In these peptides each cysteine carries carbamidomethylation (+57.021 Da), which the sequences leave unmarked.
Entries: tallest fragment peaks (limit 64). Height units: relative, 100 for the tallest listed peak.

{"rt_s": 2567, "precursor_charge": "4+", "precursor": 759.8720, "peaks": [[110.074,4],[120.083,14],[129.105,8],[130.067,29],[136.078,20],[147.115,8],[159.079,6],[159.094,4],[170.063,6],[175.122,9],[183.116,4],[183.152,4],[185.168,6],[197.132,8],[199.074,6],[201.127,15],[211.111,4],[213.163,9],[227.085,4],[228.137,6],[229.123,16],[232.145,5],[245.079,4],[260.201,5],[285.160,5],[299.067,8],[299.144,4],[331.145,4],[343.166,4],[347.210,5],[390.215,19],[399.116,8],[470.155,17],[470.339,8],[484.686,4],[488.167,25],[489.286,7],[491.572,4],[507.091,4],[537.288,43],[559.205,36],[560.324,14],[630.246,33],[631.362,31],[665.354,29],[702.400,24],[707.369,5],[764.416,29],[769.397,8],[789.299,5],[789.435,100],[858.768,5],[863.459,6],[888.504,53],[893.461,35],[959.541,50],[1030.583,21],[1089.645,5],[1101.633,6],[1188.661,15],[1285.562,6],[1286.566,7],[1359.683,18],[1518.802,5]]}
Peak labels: 789.435 is y9+; 888.504 is y10+; 959.541 is y11+; 893.461 is y20-NH3++; 631.362 is y7+; 702.400 is y8+; 1030.583 is y12+; 229.123 is internal EV; 201.127 is internal EV-CO; 1188.661 is y14+; 120.083 is Imm-F; 560.324 is y6+; 175.122 is y1+; 489.286 is y5+; 159.079 is internal SA; 347.210 is y3+; 285.160 is internal AAAA; 331.145 is internal WGS; 159.094 is Imm-W; 211.111 is internal EV-H2O
What it could be:
1) GGGGGSEEVEVQ[Deamidated]FSAGRWGSAAAVSAAAAAATR, probability 85%
PTMs: deamidation on Q12
Mass error: +8.4 ppm
Matched intensity: 47%

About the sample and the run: The sample derives from Homo sapiens. The technique used to fragment the peptides was HCD.